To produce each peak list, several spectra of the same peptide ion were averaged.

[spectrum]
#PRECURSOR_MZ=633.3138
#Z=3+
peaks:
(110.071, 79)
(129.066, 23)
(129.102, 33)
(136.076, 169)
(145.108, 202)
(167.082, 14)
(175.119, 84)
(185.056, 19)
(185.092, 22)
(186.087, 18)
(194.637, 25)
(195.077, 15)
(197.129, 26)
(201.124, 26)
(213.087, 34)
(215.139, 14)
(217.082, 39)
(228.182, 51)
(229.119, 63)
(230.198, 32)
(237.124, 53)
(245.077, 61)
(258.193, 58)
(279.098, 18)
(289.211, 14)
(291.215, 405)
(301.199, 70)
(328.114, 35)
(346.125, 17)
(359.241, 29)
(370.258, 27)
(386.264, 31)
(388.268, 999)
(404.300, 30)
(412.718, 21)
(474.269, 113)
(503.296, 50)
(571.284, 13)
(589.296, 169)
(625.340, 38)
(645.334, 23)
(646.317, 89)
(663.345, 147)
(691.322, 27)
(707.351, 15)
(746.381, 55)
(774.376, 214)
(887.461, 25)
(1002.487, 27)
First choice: [+144.1021]-ITDDGQIDETYDPK[+144.1021] [very strong, 99%]
PTMs: an iTRAQ 4-plex tag on the N-terminus and an iTRAQ 4-plex tag on K14 | Monoisotopic mass: 1896.9196 Da | Order not shown by the fragments: E9-Y11
What each peak is: {"388.268": "y2", "291.215": "y1", "774.376": "b6", "145.108": "cleaved tag", "589.296": "b4", "136.076": "imm(Y)", "474.269": "b3", "646.317": "b5", "229.119": "int(ID)", "245.077": "int(DE)", "258.193": "b1", "746.381": "a6", "503.296": "y3", "217.082": "int(TD)", "328.114": "int(DET-H2O)", "213.087": "int(DP)", "230.198": "a1", "359.241": "b2", "1002.487": "b8", "370.258": "y2-H2O", "201.124": "int(ID-CO)", "194.637": "y2^2", "887.461": "b7", "185.092": "int(DP-CO)", "279.098": "int(YD)", "186.087": "int(GQ)", "346.125": "int(DET)", "571.284": "b4-H2O"}

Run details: The sample derives from Plasmodium falciparum. Which fragmentation method? HCD.